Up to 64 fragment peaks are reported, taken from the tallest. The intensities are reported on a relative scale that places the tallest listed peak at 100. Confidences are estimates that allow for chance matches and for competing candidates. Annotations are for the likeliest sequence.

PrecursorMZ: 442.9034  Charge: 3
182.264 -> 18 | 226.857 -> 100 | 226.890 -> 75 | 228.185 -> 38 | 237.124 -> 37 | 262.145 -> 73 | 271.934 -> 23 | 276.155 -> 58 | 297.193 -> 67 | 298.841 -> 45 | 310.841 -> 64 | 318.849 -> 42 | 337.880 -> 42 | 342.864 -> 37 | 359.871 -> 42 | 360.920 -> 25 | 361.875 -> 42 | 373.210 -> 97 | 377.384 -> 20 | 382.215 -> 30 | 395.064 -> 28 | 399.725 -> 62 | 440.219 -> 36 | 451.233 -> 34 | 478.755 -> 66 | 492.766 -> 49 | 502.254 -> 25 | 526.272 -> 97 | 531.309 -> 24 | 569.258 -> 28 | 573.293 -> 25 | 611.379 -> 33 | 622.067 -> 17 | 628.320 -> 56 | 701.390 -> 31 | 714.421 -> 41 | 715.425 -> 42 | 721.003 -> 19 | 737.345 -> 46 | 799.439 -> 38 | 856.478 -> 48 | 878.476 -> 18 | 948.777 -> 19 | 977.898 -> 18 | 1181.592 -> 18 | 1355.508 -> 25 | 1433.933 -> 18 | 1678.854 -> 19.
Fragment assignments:
276.155  y2
373.210  y3
502.254  y4
573.293  y5
701.390  y6
399.725  y7^2+
628.320  y11^2+
526.272  b10^2+
440.219  b4-18
297.193  int(APK)
Rank 1: AKEEAPKAEPEK
Certainty: very high
PTMs: none | Chemical formula: C57H95N15O21 | Calculated monoisotopic mass: 1325.6827 Da | Precursor error: +4.3 ppm | Backbone bonds with an ion: 7 of 11 | Source protein: Brain acid soluble protein 1 (Basp1, Q91XV3) | Stretches of unproven order: K2-A5, E11-K12

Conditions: Species sampled: Mus musculus. Sample details: material: hippocampus; extract: endogenous peptide extract. Protease treatment was omitted before the peptides were measured. Measurements were performed with timsTOF HT as the instrument.